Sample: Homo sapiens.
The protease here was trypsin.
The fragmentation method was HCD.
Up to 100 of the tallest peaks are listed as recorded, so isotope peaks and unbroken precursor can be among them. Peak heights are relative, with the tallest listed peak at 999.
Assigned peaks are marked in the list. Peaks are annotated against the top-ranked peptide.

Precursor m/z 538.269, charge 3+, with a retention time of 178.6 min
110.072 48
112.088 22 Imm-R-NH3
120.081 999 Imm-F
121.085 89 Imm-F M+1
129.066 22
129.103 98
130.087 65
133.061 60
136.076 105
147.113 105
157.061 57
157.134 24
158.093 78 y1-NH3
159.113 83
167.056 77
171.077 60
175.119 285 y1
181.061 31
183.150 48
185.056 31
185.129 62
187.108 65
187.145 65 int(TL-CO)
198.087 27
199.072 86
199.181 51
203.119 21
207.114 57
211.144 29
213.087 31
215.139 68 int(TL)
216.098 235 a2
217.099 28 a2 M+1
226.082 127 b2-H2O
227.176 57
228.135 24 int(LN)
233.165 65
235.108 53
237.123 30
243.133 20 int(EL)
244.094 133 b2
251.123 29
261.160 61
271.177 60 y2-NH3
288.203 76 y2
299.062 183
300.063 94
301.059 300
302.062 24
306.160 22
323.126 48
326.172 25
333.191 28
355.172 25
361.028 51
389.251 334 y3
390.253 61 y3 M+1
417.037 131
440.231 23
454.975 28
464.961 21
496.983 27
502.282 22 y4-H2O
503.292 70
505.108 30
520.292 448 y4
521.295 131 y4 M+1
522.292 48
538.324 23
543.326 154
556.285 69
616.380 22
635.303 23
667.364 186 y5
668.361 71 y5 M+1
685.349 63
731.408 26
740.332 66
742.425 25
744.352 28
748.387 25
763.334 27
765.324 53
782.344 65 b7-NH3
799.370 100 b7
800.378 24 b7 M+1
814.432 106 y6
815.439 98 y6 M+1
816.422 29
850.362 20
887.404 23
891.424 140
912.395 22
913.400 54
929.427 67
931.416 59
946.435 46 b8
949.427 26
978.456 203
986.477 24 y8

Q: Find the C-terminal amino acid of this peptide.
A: Arginine, symbol R.

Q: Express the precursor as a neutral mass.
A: 1611.785 Da, which is the difference m/z − 1.00728 multiplied by 3.

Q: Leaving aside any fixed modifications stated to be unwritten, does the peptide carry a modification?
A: No modification to report.

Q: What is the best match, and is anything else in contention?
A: NELNRGDFFMTLR (99%)

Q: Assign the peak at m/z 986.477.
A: m/z 986.477 is y8: the last 8 residues (GDFFMTLR), charge 1+.

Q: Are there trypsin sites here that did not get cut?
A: 1 in total, after R5.